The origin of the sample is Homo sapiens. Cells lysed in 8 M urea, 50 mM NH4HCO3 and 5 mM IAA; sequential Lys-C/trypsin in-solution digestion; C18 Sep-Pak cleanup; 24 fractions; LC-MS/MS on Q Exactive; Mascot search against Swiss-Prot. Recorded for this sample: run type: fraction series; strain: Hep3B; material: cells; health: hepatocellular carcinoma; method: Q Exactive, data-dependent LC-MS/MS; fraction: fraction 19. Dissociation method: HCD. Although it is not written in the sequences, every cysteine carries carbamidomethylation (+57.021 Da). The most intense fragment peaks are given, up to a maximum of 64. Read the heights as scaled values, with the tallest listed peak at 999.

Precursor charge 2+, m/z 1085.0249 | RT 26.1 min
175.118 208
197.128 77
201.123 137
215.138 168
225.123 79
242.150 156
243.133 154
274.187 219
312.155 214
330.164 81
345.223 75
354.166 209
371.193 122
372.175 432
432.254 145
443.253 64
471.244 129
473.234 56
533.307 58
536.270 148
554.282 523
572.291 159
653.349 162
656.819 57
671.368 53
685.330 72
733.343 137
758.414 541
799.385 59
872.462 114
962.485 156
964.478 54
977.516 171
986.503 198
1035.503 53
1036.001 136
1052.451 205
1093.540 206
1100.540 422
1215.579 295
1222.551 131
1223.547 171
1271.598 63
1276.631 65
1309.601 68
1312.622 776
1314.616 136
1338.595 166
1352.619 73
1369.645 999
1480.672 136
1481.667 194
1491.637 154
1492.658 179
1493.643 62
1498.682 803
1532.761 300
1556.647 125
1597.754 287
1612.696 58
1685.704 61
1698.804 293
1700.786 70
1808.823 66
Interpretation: EIEVTVEGPN(deam)NNNPQTSAVR
Confidence in the match: 95%
Competing matches: none in contention
Calculated mass: 2168.0346 Da
Precursor mass error: +0.3 ppm
Matched intensity: 72%
Protein's organism: Homo sapiens
Precursor neutral mass: 2168.035 Da
Interpreted peaks: 1369.645 (y13), 1498.682 (y14), 1312.622 (y12), 758.414 (y7), 554.282 (b5-H2O), 372.175 (b3), 1100.540 (y10), 1215.579 (y11), 1698.804 (y16), 1597.754 (y15), 274.187 (y2), 312.155 (internal-EVT-H2O), 354.166 (b3-H2O), 175.118 (y1), 986.503 (y9), 1481.667 (y14-NH3), 215.138 (a2), 653.349 (b6-H2O), 572.291 (b5), 1491.637 (b14-NH3), 243.133 (b2), 432.254 (y4), 201.123 (internal-VT), 1480.672 (y14-H2O), 471.244 (b4), 872.462 (y8), 330.164 (internal-EVT), 225.123 (b2-H2O), 345.223 (y3), 1352.619 (y13-NH3), 685.330 (y13++), 443.253 (a4), 799.385 (y15++), 533.307 (y5), 656.819 (y12++), 671.368 (b6)
Probably mixed in: LQELESCSGLGSTSDDTDVR (2+, m/z 1084.98): 242.150 (b2), 371.193 (b3), 1052.451 (y10), 1222.551 (y12), 1556.647 (y15)